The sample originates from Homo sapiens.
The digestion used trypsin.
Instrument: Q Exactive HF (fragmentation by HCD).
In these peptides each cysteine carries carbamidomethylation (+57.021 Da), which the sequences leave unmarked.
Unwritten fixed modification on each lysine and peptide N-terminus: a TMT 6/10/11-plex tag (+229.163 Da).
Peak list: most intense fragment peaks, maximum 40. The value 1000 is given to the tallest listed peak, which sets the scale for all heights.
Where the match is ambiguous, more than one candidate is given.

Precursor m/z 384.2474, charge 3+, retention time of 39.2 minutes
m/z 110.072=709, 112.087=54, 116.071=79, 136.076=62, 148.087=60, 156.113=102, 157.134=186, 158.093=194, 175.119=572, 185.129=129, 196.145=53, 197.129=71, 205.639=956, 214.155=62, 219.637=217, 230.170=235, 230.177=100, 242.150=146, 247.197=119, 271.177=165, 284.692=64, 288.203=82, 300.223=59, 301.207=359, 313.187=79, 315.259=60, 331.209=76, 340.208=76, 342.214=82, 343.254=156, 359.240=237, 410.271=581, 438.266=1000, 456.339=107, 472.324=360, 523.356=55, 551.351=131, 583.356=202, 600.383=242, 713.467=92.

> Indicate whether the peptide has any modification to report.
No reportable modification.

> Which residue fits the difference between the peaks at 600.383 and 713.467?
It works out to 113.084, which fits leucine or isoleucine (L/I) (residue mass 113.084).

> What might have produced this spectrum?
AHLGALLAR (fairly high) / AHLGALALR (very low)
The peaks leave doubt about the order of one residue pair.

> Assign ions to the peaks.
175.119 (y1), 359.240 (y3), 472.324 (y4), 600.383 (y6), 713.467 (y7), 301.207 (b1), 438.266 (b2), 219.637 (b2^2+), 551.351 (b3), 340.208 (b5^2+), 158.093 (y1-NH3), 342.214 (y3-NH3), 583.356 (y6-NH3), 410.271 (a2), 523.356 (a3), 157.134 (internal-AL-CO), 185.129 (internal-AL), 242.150 (internal-LGA), 110.072 (Imm-H), 112.087 (Imm-R-NH3), 230.170 (whole tag)

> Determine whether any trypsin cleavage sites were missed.
Zero.

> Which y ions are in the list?
y1, y3, y4, y6 and y7.

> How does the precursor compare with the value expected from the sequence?
With a calculated m/z of 384.2468, the error comes to +1.6 ppm.

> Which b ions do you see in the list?
b1, b2, b3 and b5.